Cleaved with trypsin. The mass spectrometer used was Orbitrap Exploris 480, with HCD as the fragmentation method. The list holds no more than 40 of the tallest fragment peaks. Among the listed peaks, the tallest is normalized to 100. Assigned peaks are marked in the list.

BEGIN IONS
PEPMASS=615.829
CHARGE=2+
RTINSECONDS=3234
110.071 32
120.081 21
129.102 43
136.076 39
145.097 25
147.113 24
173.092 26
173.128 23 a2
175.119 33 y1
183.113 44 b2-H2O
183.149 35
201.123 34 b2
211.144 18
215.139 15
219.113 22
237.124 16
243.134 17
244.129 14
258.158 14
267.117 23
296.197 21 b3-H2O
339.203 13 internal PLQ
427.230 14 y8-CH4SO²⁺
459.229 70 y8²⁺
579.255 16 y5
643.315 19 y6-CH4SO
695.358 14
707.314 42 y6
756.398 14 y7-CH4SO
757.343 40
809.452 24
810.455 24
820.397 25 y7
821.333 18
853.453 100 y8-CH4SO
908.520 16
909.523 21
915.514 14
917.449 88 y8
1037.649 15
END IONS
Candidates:
1) VTLPLQEM[Oxidation]GAR (almost certain)
Modifications: oxidation on M8 | Chemical formula: C52H91N15O17S | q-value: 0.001 | Stretches of unproven order: V1-T2, E7-A10